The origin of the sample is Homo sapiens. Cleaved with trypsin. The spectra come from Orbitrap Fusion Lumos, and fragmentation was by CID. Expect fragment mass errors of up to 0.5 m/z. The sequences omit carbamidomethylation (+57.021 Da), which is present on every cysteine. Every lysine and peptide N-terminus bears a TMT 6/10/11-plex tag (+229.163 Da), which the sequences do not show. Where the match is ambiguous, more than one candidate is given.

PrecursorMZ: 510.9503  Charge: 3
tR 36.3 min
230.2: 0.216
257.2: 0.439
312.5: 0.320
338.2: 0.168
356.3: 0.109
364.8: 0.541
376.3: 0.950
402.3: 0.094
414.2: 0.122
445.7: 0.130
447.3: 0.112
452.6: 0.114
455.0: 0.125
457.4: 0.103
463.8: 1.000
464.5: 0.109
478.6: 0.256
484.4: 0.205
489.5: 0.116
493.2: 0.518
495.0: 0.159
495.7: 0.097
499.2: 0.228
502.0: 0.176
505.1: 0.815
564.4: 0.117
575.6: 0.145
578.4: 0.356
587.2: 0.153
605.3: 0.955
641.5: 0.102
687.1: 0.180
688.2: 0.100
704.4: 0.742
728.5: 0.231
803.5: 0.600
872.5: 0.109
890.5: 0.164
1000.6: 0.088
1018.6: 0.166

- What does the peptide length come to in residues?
  9 residues in total.

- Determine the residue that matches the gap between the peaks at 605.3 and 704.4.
  The difference is 99.1, which corresponds to valine (V), residue mass 99.1.

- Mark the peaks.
  y2^2 (257.2) | y4^2 (364.8) | y1 (376.3) | b5^2 (402.3) | y5^2 (414.2) | b6^2 (445.7) | y6-H2O^2 (455.0) | y6^2 (463.8) | parent-H2O^3 (505.1) | b8^2 (578.4) | b3 (605.3) | y3 (641.5) | b4 (704.4) | y4 (728.5) | b5 (803.5) | b6-H2O (872.5) | b6 (890.5) | b7-H2O (1000.6) | b7 (1018.6)

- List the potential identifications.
  EMDVVSQHK [99%]

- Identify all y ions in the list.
  y1, y2, y3, y4, y5 and y6.

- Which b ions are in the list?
  b3, b4, b5, b6, b7 and b8.

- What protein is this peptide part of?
  Stalled ribosome sensor GCN1 (GCN1, Q92616), residues 212 to 220.

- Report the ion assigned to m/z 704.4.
  The signal at m/z 704.4 corresponds to b4, namely the first 4 residues (EMDV), charge 1+.